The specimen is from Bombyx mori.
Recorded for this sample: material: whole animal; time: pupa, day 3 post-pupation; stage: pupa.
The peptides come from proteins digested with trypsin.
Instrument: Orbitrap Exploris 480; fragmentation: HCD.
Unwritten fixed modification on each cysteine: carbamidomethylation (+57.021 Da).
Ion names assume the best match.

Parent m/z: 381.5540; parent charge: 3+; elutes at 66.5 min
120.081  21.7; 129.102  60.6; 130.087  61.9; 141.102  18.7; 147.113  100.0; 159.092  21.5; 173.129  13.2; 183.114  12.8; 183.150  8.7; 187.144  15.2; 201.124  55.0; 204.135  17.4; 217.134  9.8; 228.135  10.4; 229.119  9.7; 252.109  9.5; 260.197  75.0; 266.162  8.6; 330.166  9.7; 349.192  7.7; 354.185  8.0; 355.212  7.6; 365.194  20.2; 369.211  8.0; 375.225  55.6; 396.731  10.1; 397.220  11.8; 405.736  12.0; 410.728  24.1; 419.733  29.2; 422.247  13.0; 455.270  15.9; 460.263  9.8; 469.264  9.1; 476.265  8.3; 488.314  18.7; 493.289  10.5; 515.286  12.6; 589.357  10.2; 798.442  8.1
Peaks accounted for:
129.102,y1-H2O
130.087,y1-NH3
147.113,y1
159.092,immonium W
204.135,y2
422.247,y7++
515.286,y8++
Peptide matches: {"IWSRPWLGK": "98%"}
Calculated mass: 1141.6396 Da
Error: +0.5 ppm
Intensity explained: 34%
Bond coverage: 4 of 8
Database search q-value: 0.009
Source protein: Cysteine proteinase (A0A8R2C5E0)
Protein's organism: Bombyx mori
Measured neutral mass: 1141.640 Da
Residues the ladder does not order: S3-L7
Likely co-fragmented peptide: LNHKPFTVTIDIK (4+, m/z 382.22): b2 228.135, y2 260.197, b3 365.194, y3 375.225, b4 493.289, y5 589.357